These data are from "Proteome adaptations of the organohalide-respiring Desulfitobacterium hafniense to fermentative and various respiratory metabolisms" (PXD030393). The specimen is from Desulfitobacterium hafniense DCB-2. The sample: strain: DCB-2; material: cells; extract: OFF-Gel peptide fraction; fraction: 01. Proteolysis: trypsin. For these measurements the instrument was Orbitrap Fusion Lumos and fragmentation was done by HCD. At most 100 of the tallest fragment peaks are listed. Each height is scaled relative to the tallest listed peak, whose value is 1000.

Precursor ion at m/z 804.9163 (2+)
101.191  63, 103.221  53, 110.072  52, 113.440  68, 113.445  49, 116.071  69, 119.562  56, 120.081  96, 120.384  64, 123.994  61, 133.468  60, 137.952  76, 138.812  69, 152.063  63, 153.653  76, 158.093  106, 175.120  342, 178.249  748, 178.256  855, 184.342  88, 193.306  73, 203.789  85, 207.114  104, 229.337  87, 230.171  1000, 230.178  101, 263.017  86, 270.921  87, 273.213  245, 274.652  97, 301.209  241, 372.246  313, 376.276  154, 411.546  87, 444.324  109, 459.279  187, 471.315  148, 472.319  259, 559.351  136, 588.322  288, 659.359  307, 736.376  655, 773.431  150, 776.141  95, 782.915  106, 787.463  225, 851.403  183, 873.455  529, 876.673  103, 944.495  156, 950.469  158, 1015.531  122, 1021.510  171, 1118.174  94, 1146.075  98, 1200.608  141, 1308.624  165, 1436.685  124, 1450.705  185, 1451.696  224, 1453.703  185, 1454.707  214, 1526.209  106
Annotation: intact tag 230.171 | y7+ 736.376 | b7+ 873.455 | y1+ 175.120 | b5+ 659.359 | b4+ 588.322 | a1+ 273.213 | b1+ 301.209 | b3+ 459.279 | y8+ 851.403 | y10+ 1021.510 | y13+ 1308.624 | y9+ 950.469 | b8+ 944.495 | b11+ 1200.608 | b9+ 1015.531 | y1-NH3+ 158.093 | imm. F 120.081
Proposed peptide: (+229.16)-AGTEAVDAAGQSFR
Confidence: very strong
Mods: a TMT 6/10/11-plex tag on the N-terminus | Elemental formula: C65[13C]4H110N19[15N]O24 | Protein's organism: Desulfitobacterium hafniense | Observed mass: 1607.818 Da